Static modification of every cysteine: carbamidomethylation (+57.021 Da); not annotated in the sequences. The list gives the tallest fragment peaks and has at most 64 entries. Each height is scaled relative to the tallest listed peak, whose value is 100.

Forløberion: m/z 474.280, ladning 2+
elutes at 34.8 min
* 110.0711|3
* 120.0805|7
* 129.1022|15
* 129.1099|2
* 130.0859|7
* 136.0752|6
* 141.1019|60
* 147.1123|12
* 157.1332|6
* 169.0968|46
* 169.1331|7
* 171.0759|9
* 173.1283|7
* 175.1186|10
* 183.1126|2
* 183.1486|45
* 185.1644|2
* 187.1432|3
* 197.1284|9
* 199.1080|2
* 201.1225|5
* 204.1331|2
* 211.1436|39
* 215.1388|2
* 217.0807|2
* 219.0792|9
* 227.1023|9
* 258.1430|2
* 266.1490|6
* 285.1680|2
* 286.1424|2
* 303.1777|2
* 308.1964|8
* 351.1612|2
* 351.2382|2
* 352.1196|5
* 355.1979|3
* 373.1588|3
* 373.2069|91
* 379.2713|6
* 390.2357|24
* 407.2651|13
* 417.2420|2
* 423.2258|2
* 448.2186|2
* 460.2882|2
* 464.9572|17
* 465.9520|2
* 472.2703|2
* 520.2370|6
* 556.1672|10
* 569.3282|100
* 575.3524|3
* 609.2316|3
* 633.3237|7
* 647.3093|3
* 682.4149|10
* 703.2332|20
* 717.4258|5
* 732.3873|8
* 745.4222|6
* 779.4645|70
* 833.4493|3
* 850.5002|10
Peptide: PAPLPVPQ[Deamidated]K
Confidence: 0.99
PTMs: deamidation on Q8
Chemical formula: C45H74N10O12
Calculated monoisotopic mass: 946.5488 Da
Share of listed intensity explained: 76%
Precursor neutral mass: 946.545 Da
Order not fixed by the main ion series: P7-Q8
Assigned peaks:
- y1-H2O, 129.1022
- y1-NH3, 130.0859
- a2, 141.1019
- y1, 147.1123
- b2, 169.0968
- int PV-CO, 169.1331
- int PL-CO, 183.1486
- int PV, 197.1284
- int PQ[Deamidated]-CO, 199.1080
- int PL, 211.1436
- int PQ[Deamidated], 227.1023
- y2-H2O, 258.1430
- b3, 266.1490
- y5++, 285.1680
- int PLP, 308.1964
- y3-H2O, 355.1979
- y3, 373.2069
- y7++, 390.2357
- int PLPV, 407.2651
- y8-NH3++, 417.2420
- int PVPQ[Deamidated], 423.2258
- y4, 472.2703
- y5, 569.3282
- b6, 575.3524
- y6, 682.4149
- y7, 779.4645
- y8, 850.5002

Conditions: Material from Homo sapiens was analysed. Enzyme used for proteolysis: trypsin. Which fragmentation method? HCD.